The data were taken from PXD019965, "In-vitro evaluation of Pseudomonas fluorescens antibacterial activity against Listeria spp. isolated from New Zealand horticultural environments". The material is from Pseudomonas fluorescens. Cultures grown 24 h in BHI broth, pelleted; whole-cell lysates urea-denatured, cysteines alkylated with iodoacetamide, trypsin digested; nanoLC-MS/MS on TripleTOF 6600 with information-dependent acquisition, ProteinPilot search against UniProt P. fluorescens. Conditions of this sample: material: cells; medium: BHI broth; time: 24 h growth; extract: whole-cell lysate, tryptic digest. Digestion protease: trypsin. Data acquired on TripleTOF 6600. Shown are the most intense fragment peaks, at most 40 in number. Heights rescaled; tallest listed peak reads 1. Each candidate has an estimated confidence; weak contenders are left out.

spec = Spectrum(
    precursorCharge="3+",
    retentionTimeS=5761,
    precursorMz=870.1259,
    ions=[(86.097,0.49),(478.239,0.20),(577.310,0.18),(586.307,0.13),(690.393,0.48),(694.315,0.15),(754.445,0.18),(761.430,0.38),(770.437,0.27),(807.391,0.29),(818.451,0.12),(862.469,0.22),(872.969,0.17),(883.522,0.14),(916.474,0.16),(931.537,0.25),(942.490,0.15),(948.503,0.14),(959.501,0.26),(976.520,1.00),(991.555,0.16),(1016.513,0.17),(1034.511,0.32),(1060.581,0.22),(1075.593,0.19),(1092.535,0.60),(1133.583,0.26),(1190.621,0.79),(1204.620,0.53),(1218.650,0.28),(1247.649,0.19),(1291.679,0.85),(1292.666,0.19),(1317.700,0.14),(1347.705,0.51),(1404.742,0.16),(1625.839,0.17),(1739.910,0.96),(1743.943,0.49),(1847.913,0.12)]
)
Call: ETLKNLYDGVALTDVNTALVMTAR
Match confidence: very high
Other contenders: -
Error: -0.7 ppm; Share of listed intensity explained: 51%; Backbone bonds with an ion: 12 of 23; Measured neutral mass: 2607.356 Da; Order not fixed by the main ion series: E1-Y7, D8-G9, N16-T17, M21-R24
Peak identities: y9 at 976.520; y12 at 1291.679; y11 at 1190.621; b11 at 1204.620; imm(L/I) at 86.097; y6 at 690.393; y7 at 761.430; b9 at 1034.511; b10 at 1133.583; b7 at 862.469; y4 at 478.239; y10 at 1075.593; y5 at 577.310; b9-H2O at 1016.513; y13 at 1404.742; b12 at 1317.700; b17 at 1847.913